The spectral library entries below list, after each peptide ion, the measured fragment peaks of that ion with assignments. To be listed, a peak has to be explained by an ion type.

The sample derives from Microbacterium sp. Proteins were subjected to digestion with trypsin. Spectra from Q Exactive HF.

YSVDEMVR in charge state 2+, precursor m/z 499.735
72.081	604 (imm. V)
84.045	48 (imm. E-H2O)
102.055	59 (imm. E)
112.087	11 (imm. R-NH3)
136.076	1000 (imm. Y)
158.092	13 (y1-NH3)
159.113	74 (int. SV-CO)
169.097	22 (int. SV-H2O)
175.119	157 (y1)
187.108	48 (int. SV)
215.102	12 (int. VD)
223.107	284 (a2)
233.092	59 (b2-H2O)
245.076	15 (int. DE)
251.102	145 (b2)
257.161	32 (y2-NH3)
274.187	32 (y2)
332.160	10 (b3-H2O)
344.146	11 (int. VDE)
405.226	60 (y3)
516.261	11 (y4-H2O)
534.271	184 (y4)
649.297	256 (y5)
748.366	242 (y6)
817.391	12 (y7-H2O)
835.398	233 (y7)
Conf.: high, 99%

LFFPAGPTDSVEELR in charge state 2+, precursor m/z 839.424
120.081	744 (imm. F)
141.102	306 (int. PA-CO)
155.081	24 (int. GP)
169.097	273 (int. PA)
175.119	184 (y1)
217.133	93 (int. FP-CO)
226.119	224 (int. PAG)
233.164	784 (a2)
245.128	135 (int. FP)
261.159	787 (b2)
288.203	205 (y2)
373.187	35 (int. FPAG)
408.225	39 (b3)
417.246	37 (y3)
546.287	31 (y4)
635.814	47 (y12++)
645.354	40 (y5)
732.386	264 (y6)
847.411	126 (y7)
948.469	51 (y8)
1045.515	423 (y9)
1102.536	583 (y10)
1173.573	485 (y11)
1270.625	1000 (y12)
1417.688	88 (y13)
Conf.: high, 99%

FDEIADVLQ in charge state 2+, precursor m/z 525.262
84.045	239 (imm. E-H2O)
86.097	801 (imm. L/I)
120.081	259 (imm. F)
130.050	781 (y1-NH3)
147.076	1000 (y1)
245.077	98 (int. DE)
260.161	182 (y2)
263.103	80 (b2)
392.148	192 (b3)
505.227	61 (b4)
Conf.: high, 99%